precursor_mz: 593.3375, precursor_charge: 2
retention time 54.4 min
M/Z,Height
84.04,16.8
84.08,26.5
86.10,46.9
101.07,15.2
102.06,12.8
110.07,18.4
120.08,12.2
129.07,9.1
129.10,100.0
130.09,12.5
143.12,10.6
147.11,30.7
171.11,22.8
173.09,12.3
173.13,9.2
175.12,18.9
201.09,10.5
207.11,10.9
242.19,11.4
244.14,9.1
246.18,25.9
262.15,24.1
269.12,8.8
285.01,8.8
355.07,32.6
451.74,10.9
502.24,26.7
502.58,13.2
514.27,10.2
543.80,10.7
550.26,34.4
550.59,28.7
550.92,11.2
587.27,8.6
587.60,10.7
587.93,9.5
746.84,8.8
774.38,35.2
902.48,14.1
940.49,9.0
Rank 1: VALKGPQMDVK (0.99)
Theoretical neutral mass: 1184.6587 Da
Error: +1.4 ppm
Intensity explained: 51%
Source protein: Protein AHNAK2 (AHNAK2, Q8IVF2)
Location: 1754-1764
Organism: Homo sapiens
Annotated peaks: Imm-Q-NH3 at 84.04; Imm-K-NH3 at 84.08; Imm-L/I at 86.10; Imm-Q at 101.07; y1-H2O at 129.10; y1-NH3 at 130.09; a2 at 143.12; y1 at 147.11; b2 at 171.11; y2 at 246.18; y8(2+) at 451.74; y10(2+) at 543.80; y7 at 774.38; y8 at 902.48; b9 at 940.49

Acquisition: Organisms in this study: Homo sapiens and Mus musculus. Proteins were digested with trypsin. Spectra were acquired on Q Exactive.